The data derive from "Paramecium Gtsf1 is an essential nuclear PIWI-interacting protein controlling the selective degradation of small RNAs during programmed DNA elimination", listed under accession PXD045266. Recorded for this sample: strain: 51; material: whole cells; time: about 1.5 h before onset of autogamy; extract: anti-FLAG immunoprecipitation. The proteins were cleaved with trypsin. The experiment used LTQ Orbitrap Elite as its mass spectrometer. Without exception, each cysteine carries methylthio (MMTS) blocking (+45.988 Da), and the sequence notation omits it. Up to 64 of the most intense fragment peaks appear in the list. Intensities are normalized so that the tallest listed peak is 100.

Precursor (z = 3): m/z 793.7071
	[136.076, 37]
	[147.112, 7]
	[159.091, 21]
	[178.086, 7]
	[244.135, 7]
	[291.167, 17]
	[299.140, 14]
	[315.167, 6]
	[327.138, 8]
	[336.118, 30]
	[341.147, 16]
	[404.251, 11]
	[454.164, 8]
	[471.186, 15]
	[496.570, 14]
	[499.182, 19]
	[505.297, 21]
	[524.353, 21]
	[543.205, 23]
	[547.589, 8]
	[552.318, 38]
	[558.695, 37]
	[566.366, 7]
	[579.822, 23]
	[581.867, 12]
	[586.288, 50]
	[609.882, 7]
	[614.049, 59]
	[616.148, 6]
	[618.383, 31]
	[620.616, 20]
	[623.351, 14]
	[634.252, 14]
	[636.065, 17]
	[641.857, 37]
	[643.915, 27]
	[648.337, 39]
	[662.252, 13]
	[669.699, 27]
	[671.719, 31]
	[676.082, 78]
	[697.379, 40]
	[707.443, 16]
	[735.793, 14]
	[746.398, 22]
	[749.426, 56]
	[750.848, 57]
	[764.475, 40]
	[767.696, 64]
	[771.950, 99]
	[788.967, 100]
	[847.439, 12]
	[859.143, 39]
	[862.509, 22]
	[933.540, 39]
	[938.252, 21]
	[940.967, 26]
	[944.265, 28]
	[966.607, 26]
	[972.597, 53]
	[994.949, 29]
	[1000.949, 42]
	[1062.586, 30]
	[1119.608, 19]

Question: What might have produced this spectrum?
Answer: GDYYYPNESDIEAIMLTLSGK
Est. probability: 99%
Next best: -

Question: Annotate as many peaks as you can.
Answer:
147.112 y1
291.167 y3
404.251 y4
505.297 y5
618.383 y6
749.426 y7
862.509 y8
933.540 y9
1062.586 y10
940.967 y17 2+
336.118 b3
499.182 b4
662.252 b5
579.822 y11-NH3 2+
471.186 a4
634.252 a5
341.147 internal PNE
543.205 internal PNESD
136.076 immonium Y

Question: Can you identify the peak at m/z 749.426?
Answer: Identity of m/z 749.426: y7 - the last 7 residues (MLTLSGK), charge 1+.

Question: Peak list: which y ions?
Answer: y1, y3, y4, y5, y6, y7, y8, y9, y10 and y17.

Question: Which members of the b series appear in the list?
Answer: b3, b4 and b5.

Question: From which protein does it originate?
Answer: AP180 N-terminal homology (ANTH) domain-containing protein (POCTA_138.1.T0260066, A0A8S1TK32, Paramecium octaurelia), residues 60 to 80.